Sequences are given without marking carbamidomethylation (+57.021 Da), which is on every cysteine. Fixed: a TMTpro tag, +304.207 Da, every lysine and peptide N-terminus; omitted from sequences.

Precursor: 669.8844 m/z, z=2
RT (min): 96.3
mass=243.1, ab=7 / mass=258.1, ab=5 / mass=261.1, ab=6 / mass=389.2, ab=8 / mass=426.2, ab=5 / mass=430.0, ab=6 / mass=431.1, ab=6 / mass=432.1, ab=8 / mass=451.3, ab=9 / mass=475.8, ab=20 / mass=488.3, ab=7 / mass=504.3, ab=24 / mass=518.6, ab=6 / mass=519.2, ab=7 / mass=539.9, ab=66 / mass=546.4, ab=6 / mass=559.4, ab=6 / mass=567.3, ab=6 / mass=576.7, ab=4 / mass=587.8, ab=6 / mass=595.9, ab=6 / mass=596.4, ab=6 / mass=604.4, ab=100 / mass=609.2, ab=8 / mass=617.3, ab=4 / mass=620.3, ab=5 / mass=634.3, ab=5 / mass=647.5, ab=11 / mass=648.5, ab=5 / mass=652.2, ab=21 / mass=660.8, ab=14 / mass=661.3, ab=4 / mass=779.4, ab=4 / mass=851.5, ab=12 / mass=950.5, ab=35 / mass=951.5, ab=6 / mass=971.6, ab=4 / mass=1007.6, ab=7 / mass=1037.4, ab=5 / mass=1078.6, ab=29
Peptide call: TFLNAVGAEL (99%)
Mods: only the fixed ones | Theoretical neutral mass: 1337.7516 Da | Backbone bonds with an ion: 5 of 9 | From protein: isochorismate synthase (KY5_3429, A0A291QAC0) | Protein's organism: Streptomyces formicae
Peak annotations:
mass=243.1, ab=7, ion=y2-H2O / mass=258.1, ab=5, ion=? / mass=261.1, ab=6, ion=y2 / mass=389.2, ab=8, ion=y4 / mass=426.2, ab=5, ion=? / mass=430.0, ab=6, ion=? / mass=431.1, ab=6, ion=? / mass=432.1, ab=8, ion=? / mass=451.3, ab=9, ion=? / mass=475.8, ab=20, ion=? / mass=488.3, ab=7, ion=y5 / mass=504.3, ab=24, ion=? / mass=518.6, ab=6, ion=? / mass=519.2, ab=7, ion=? / mass=539.9, ab=66, ion=? / mass=546.4, ab=6, ion=? / mass=559.4, ab=6, ion=y6 / mass=567.3, ab=6, ion=? / mass=576.7, ab=4, ion=? / mass=587.8, ab=6, ion=? / mass=595.9, ab=6, ion=? / mass=596.4, ab=6, ion=? / mass=604.4, ab=100, ion=? / mass=609.2, ab=8, ion=? / mass=617.3, ab=4, ion=? / mass=620.3, ab=5, ion=? / mass=634.3, ab=5, ion=? / mass=647.5, ab=11, ion=? / mass=648.5, ab=5, ion=? / mass=652.2, ab=21, ion=? / mass=660.8, ab=14, ion=p-H2O++ / mass=661.3, ab=4, ion=? / mass=779.4, ab=4, ion=? / mass=851.5, ab=12, ion=b5 / mass=950.5, ab=35, ion=b6 / mass=951.5, ab=6, ion=b6 isotope / mass=971.6, ab=4, ion=? / mass=1007.6, ab=7, ion=b7 / mass=1037.4, ab=5, ion=? / mass=1078.6, ab=29, ion=b8

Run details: The biological material was derived from Streptomyces formicae. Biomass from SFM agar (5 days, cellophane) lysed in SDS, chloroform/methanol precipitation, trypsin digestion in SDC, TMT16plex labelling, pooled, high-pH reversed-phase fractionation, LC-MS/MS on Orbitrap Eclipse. Conditions of this sample: material: whole-cell biomass; medium: SFM agar; time: 5 days growth. Digestion: trypsin. The instrument in this experiment was Orbitrap Eclipse; ions were fragmented by CID. Fragment tolerance: 0.5 m/z.